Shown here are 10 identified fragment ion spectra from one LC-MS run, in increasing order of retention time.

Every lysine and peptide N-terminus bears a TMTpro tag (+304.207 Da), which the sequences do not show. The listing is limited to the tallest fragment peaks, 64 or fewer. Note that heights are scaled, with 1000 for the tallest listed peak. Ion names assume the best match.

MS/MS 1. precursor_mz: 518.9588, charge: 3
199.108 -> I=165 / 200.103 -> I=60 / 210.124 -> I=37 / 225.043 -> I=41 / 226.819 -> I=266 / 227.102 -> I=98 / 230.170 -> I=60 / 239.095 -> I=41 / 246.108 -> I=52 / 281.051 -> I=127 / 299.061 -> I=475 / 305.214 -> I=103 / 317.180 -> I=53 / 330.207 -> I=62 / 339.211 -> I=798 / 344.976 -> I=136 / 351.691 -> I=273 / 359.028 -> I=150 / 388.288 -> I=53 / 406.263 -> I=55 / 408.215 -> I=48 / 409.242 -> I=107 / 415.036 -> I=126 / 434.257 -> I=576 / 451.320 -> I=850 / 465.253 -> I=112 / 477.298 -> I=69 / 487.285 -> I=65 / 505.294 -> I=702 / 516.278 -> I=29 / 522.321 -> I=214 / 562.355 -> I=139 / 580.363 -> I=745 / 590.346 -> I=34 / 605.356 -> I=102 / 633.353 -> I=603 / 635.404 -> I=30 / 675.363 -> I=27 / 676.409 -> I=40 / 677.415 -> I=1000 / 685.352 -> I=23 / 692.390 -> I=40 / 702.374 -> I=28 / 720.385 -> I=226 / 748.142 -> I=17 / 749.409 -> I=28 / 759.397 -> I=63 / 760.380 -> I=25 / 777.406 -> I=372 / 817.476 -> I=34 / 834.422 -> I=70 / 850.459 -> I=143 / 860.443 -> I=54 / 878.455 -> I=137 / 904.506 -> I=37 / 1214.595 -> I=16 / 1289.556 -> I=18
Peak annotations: 451.320 = y1; 580.363 = y2; 677.415 = y3; 339.211 = y3++; 434.257 = b1; 505.294 = b2; 633.353 = b3; 720.385 = b4; 777.406 = b5; 878.455 = b6; 562.355 = y2-H2O; 330.207 = y3-H2O++; 817.476 = y5-H2O; 409.242 = y5-H2O++; 904.506 = y6-H2O; 487.285 = b2-H2O; 702.374 = b4-H2O; 759.397 = b5-H2O; 760.380 = b5-NH3; 860.443 = b6-H2O; 406.263 = a1; 477.298 = a2; 605.356 = a3; 692.390 = a4; 749.409 = a5; 850.459 = a6; 199.108 = int(TP); 200.103 = int(AQ); 227.102 = int(PE); 246.108 = int(SGT); 305.214 = tag ion
Putative peptide: EAQSGTPEK [almost certain, 99%]
Mods: only the fixed ones; Calculated monoisotopic mass: 1553.8546 Da; Bonds covered: 8 of 8

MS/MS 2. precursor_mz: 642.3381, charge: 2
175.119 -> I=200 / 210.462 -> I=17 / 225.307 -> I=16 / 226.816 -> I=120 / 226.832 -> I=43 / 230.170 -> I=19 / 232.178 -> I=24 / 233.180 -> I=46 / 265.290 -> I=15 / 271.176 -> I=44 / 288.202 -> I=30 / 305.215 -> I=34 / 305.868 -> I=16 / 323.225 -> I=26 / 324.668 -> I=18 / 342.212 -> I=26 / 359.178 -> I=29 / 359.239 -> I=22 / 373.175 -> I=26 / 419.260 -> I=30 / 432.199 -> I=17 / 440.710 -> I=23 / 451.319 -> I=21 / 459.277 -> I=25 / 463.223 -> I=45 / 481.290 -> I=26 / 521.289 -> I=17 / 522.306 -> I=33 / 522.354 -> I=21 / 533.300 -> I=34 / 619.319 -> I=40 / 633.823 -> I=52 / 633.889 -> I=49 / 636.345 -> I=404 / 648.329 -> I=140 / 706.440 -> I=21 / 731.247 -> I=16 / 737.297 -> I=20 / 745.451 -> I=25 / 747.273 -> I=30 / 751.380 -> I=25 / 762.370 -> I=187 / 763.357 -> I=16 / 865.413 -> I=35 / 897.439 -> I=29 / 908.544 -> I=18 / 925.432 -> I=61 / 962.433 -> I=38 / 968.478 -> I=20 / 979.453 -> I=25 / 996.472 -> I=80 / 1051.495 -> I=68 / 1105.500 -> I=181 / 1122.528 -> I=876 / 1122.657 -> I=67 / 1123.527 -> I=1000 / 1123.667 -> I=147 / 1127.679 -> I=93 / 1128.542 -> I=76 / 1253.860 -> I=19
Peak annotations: 175.119 = y1; 288.202 = y2; 359.239 = y3; 522.306 = y4; 636.345 = y5; 751.380 = y6; 865.413 = y7; 419.260 = b1; 533.300 = b2; 648.329 = b3; 762.370 = b4; 925.432 = b5; 996.472 = b6; 271.176 = y2-NH3; 342.212 = y3-NH3; 619.319 = y5-NH3; 979.453 = b6-NH3; 897.439 = a5; 968.478 = a6; 633.823 = p-NH3++; 305.215 = tag ion
Putative peptide: NNDNYALR [almost certain, 99%]
Mods: only the fixed ones; Calculated monoisotopic mass: 1282.6591 Da; Bonds covered: 7 of 7

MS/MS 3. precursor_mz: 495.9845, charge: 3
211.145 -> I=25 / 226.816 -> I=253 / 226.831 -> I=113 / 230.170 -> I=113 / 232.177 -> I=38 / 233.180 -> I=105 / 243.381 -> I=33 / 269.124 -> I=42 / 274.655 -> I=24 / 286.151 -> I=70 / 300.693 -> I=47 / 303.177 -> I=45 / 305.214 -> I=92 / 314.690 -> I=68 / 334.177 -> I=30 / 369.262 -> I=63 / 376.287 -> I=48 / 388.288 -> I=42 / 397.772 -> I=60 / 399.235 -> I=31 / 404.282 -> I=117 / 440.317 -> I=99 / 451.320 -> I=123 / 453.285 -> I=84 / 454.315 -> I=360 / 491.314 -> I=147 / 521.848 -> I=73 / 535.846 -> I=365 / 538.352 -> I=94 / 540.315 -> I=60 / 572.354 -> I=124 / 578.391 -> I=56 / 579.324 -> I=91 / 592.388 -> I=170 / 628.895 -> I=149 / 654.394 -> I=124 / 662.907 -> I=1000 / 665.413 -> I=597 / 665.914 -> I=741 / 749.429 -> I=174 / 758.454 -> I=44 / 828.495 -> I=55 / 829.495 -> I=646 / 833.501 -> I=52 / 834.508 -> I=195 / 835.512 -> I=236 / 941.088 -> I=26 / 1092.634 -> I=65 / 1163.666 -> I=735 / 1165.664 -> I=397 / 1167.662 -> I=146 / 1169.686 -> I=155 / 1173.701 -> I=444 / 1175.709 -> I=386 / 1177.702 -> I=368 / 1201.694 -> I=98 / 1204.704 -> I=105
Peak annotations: 303.177 = y2; 579.324 = y4; 749.429 = y6; 369.262 = b1++; 397.772 = b2++; 454.315 = b3++; 535.846 = b4++; 592.388 = b5++; 286.151 = y2-NH3; 399.235 = y3-NH3; 305.214 = tag ion
Putative peptide: KGIYIQR [highly likely, 90%]
Mods: only the fixed ones; Calculated monoisotopic mass: 1484.9324 Da; Bonds covered: 5 of 6

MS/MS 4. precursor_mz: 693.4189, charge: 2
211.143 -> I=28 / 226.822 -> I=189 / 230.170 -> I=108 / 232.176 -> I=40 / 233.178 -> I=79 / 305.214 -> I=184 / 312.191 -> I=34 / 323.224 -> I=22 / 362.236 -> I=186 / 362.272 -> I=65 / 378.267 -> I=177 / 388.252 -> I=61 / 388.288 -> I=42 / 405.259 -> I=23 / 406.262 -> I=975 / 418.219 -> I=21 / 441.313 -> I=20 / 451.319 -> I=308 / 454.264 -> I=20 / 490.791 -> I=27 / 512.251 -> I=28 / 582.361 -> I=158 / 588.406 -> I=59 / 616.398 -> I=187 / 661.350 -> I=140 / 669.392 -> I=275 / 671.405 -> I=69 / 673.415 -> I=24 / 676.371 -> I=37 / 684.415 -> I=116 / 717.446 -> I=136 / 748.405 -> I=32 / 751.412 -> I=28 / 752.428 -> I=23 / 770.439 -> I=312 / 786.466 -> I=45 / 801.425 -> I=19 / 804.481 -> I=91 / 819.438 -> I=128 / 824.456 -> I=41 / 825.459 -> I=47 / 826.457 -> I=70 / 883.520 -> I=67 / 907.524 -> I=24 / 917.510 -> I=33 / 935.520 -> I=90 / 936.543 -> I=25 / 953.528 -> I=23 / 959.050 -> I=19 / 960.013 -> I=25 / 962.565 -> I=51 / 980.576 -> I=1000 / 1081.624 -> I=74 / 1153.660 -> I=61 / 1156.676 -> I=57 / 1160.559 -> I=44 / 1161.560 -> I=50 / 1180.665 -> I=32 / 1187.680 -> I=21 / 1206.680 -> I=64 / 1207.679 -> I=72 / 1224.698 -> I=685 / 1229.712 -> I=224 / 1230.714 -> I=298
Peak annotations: 451.319 = y1; 582.361 = y2; 669.392 = y3; 770.439 = y4; 883.520 = y5; 980.576 = y6; 490.791 = y6++; 406.262 = b1; 616.398 = b3; 717.446 = b4; 804.481 = b5; 935.520 = b6; 752.428 = y4-H2O; 962.565 = y6-H2O; 786.466 = b5-H2O; 917.510 = b6-H2O; 378.267 = a1; 588.406 = a3; 907.524 = a6; 684.415 = p-H2O++; 211.143 = int(PL); 312.191 = int(PLT); 305.214 = tag ion
Putative peptide: TPLTSMK [almost certain, 99%]
Mods: only the fixed ones; Calculated monoisotopic mass: 1384.8245 Da; Bonds covered: 6 of 6

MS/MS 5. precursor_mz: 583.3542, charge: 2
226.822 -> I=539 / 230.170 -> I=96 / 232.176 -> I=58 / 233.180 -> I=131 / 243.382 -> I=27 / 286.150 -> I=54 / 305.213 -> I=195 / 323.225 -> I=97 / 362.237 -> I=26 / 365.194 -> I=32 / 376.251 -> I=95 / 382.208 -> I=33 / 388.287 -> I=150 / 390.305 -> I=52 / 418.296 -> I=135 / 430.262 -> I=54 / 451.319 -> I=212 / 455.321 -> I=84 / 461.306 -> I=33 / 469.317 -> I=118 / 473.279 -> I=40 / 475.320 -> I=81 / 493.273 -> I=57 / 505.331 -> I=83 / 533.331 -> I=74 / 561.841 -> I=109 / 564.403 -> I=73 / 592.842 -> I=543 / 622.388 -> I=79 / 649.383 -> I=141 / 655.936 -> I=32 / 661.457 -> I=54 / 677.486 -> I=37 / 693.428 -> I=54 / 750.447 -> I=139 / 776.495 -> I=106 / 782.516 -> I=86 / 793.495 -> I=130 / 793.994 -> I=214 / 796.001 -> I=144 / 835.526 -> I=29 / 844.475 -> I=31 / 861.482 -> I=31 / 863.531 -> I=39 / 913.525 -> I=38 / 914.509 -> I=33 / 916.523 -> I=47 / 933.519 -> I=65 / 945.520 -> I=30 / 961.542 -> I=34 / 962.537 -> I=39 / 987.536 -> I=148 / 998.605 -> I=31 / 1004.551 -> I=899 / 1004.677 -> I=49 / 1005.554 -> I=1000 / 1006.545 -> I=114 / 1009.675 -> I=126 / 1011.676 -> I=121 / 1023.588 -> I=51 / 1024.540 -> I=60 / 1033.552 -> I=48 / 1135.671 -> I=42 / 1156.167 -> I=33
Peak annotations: 473.279 = y4; 376.251 = b1; 475.320 = b2; 622.388 = b3; 693.428 = b4; 750.447 = b5; 863.531 = b6; 286.150 = y2-NH3; 305.213 = tag ion
Putative peptide: AVFAGLQR [highly likely, 90%]
Mods: only the fixed ones; Calculated monoisotopic mass: 1164.6940 Da; Bonds covered: 6 of 7

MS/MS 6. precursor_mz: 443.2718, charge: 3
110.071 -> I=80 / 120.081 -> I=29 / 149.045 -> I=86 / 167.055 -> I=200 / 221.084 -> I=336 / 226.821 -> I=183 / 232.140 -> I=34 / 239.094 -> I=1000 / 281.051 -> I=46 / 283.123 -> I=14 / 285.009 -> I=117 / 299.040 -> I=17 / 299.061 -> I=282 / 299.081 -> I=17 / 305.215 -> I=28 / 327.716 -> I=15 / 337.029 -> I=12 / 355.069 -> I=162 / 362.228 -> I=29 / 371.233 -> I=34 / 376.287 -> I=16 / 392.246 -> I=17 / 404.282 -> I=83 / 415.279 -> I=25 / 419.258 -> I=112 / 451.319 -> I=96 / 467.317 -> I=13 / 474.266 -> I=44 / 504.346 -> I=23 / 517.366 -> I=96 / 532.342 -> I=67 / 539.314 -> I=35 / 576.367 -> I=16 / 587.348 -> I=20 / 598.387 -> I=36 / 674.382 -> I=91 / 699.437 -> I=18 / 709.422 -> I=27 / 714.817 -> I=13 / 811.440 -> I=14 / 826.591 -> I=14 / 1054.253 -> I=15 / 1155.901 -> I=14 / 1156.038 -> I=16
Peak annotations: 232.140 = y2; 474.266 = y4; 587.348 = y5; 674.382 = y6; 811.440 = y7; 404.282 = b1; 517.366 = b2; 327.716 = b3++; 371.233 = b4++; 362.228 = b4-H2O++; 376.287 = a1; 110.071 = imm(H); 305.215 = tag ion
Putative peptide: VLHSILEGR [almost certain, 99%]
Mods: only the fixed ones; Calculated monoisotopic mass: 1326.7944 Da; Bonds covered: 6 of 8

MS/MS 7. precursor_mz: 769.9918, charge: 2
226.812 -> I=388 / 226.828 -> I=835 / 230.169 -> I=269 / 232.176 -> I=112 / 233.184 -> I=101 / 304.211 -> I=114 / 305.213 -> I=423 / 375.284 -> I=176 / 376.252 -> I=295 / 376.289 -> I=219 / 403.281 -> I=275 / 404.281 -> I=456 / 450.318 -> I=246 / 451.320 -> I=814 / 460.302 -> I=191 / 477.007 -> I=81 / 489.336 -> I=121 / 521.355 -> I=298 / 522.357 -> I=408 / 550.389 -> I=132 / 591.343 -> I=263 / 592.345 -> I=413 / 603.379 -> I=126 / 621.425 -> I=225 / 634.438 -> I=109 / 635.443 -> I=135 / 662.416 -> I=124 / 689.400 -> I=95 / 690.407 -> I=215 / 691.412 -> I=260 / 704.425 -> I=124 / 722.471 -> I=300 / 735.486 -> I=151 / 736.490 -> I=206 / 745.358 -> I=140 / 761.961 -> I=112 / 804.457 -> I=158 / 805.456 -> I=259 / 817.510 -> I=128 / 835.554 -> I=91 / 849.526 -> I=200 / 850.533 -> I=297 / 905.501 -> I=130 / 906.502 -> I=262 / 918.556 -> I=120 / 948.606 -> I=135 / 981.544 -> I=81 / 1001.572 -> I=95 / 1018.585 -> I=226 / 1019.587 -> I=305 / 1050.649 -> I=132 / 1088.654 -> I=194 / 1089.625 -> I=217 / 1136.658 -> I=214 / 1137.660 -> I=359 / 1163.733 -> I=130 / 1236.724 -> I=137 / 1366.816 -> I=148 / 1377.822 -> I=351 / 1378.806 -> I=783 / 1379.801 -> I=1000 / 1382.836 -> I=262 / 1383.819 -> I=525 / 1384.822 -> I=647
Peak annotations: 451.320 = y1; 550.389 = y2; 621.425 = y3; 722.471 = y4; 835.554 = y5; 1050.649 = y7; 1163.733 = y8; 376.252 = b1; 489.336 = b2; 603.379 = b3; 704.425 = b4; 817.510 = b5; 918.556 = b6; 1088.654 = b8; 305.213 = tag ion
Putative peptide: AINTLTAVK [almost certain, 99%]
Mods: only the fixed ones; Calculated monoisotopic mass: 1537.9689 Da; Bonds covered: 8 of 8
Another precursor seems to contribute: VGMVNTLAK/2 at m/z 770.97, with 522.357 = y2; 592.345 = b3; 635.443 = y3; 691.412 = b4; 736.490 = y4; 805.456 = b5; 850.533 = y5; 906.502 = b6; 1019.587 = b7; 1137.660 = y8

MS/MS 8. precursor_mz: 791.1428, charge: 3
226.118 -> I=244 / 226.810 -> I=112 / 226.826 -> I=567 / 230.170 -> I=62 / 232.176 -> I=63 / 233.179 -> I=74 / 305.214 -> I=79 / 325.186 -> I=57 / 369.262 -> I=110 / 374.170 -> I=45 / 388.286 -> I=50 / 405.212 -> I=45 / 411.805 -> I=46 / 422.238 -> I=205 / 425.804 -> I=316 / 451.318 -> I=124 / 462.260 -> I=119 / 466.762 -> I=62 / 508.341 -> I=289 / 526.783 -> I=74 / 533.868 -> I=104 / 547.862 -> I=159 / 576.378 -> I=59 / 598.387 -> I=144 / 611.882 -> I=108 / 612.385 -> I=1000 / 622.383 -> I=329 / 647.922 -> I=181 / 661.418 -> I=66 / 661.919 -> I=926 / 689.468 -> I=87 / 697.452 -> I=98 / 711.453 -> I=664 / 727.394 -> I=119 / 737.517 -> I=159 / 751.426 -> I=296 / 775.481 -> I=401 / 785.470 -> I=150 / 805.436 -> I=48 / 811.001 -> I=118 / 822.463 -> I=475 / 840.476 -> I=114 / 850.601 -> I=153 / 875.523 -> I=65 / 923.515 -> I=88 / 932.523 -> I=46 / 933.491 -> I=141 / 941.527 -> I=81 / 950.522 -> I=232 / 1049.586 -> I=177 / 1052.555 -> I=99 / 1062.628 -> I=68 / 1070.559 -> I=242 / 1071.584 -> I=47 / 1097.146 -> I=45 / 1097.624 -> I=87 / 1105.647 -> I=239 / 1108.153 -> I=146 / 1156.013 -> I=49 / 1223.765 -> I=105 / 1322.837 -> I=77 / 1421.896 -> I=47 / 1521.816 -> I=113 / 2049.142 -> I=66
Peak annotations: 451.318 = y1; 508.341 = y2; 622.383 = y3; 751.426 = y4; 822.463 = y5; 950.522 = y6; 1049.586 = y7; 1521.816 = y11; 737.517 = b1; 369.262 = b1++; 850.601 = b2; 425.804 = b2++; 547.862 = b4++; 1223.765 = b5; 612.385 = b5++; 1322.837 = b6; 661.919 = b6++; 1421.896 = b7; 711.453 = b7++; 775.481 = b8++; 811.001 = b9++; 875.523 = b10++; 805.436 = y5-NH3; 933.491 = y6-NH3; 466.762 = y6-H2O++; 785.470 = p-NH3+++; 374.170 = int(PFE); 305.214 = tag ion
Putative peptide: KLPFEVVQAENGK [almost certain, 99%]
Mods: only the fixed ones; Calculated monoisotopic mass: 2370.4093 Da; Bonds covered: 11 of 12

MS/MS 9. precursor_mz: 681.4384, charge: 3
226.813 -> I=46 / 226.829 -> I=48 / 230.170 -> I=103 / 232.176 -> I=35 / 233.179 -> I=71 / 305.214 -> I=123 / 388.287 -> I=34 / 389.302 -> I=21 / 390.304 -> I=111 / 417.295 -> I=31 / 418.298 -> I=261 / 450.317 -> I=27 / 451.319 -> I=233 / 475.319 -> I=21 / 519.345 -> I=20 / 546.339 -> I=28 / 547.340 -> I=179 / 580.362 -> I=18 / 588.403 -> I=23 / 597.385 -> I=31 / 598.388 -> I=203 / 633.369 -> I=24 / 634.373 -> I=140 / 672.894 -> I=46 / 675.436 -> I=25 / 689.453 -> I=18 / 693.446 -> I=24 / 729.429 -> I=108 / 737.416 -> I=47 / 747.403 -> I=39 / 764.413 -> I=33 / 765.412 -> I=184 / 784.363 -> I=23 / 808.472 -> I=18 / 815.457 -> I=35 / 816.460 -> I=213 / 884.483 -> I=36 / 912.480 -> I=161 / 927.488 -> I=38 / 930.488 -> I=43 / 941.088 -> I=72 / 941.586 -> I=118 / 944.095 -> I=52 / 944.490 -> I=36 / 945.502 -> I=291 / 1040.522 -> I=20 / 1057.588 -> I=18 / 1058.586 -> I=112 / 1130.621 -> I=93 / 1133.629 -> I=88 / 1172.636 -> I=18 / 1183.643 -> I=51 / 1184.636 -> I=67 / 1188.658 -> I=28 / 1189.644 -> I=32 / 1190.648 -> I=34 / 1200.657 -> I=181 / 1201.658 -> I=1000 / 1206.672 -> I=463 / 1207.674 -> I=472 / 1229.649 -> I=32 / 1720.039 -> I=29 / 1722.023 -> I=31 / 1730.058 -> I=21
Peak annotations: 451.319 = y1; 580.362 = y2; 693.446 = y3; 808.472 = y4; 475.319 = b2; 588.403 = b3; 689.453 = b4; 675.436 = b7++; 305.214 = tag ion
Putative peptide: GLITIKDIEK [highly likely, 85%]
Mods: only the fixed ones; Calculated monoisotopic mass: 2041.2969 Da; Bonds covered: 7 of 9

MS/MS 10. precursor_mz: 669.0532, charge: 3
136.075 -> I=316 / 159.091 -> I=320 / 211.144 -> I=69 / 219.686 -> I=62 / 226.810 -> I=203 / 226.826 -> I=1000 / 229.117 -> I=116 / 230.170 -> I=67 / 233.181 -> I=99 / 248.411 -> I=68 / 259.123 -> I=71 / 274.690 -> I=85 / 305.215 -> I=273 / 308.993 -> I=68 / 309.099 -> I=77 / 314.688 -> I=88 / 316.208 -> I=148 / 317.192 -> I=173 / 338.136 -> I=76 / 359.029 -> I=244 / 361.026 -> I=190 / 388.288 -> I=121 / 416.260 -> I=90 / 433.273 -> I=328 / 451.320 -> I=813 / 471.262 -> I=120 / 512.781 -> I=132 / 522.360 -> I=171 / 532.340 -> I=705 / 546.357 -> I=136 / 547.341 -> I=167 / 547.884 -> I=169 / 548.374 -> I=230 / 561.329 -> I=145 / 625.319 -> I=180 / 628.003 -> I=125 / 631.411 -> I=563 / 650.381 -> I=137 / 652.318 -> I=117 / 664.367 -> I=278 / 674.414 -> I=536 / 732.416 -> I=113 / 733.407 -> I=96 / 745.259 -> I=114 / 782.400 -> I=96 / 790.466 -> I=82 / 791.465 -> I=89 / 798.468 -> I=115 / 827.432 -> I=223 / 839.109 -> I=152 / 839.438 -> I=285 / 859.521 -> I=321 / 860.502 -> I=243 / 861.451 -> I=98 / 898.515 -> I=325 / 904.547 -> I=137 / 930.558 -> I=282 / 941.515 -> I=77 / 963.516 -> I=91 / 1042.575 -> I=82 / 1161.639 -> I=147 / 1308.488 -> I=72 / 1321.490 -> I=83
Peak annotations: 317.192 = y3; 416.260 = y4; 733.407 = y7; 861.451 = y8; 433.273 = b1; 532.340 = b2; 631.411 = b3; 859.521 = b5; 930.558 = b6; 898.515 = y9-CH4SO; 305.215 = tag ion
Putative peptide: QVVIDAITQGM(+15.99)LVAAR [almost certain, 99%]
Mods: oxidation on M11; Calculated monoisotopic mass: 2004.1362 Da; Bonds covered: 9 of 15

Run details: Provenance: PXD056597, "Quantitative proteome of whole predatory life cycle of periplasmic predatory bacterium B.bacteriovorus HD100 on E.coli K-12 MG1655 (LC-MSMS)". The sample derives from Bdellovibrio bacteriovorus HD100. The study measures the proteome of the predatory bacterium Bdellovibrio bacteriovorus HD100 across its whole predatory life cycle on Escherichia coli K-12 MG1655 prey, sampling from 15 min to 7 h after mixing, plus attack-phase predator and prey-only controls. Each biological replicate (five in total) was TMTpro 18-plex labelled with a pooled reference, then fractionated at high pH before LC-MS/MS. Sample details: strain: HD100 and K-12 MG1655; material: cell pellet; genotype: wild type; medium: Ca/HEPES buffer. The protease here was trypsin. The instrument in this experiment was Orbitrap Fusion Lumos.